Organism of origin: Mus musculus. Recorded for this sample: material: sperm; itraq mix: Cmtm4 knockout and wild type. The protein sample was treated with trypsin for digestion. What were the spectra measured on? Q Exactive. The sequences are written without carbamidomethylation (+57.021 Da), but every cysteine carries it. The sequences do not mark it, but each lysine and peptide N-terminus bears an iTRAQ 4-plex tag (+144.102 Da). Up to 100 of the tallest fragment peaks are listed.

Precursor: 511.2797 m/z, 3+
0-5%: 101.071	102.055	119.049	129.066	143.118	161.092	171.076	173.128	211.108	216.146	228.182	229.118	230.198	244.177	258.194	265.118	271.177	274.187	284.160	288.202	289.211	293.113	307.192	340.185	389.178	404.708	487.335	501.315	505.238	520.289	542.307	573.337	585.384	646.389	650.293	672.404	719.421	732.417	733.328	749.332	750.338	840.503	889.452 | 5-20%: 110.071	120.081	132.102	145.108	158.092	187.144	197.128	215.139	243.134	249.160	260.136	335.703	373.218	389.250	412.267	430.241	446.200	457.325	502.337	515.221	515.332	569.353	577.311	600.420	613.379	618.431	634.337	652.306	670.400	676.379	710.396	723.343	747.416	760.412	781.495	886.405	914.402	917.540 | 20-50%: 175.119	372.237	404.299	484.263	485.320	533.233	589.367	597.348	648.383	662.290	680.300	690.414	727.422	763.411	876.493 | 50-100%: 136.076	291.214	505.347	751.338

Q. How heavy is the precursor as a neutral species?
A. Result 1530.817 Da; calc: (m/z − 1.00728) × 3.

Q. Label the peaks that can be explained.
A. imm E = 102.055 | imm F = 120.081 | imm Y = 136.076 | intact tag = 145.108 | b1 = 260.136 | y1-NH3 = 274.187 | y1 = 291.214 | b2 = 389.178 | y2 = 404.299 | b3 = 446.200 | y3-H2O = 487.335 | a4 = 505.238 | y3 = 505.347 | b4-H2O = 515.221 | b4 = 533.233 | y4-H2O = 600.420 | y4 = 618.431 | a5 = 652.306 | b5-H2O = 662.290 | b5 = 680.300 | a6 = 723.343 | b6-H2O = 733.328 | b6 = 751.338 | y5 = 781.495 | a7 = 886.405 | b7 = 914.402

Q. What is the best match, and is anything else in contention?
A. DEGSFAYLTIK
How sure: confident
Runners-up: nothing close

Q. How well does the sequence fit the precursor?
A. Computed m/z 511.2797, giving 0.0 ppm error.

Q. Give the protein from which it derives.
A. Damage-control phosphatase ARMT1 (Armt1, A6H630), residues 12 to 22.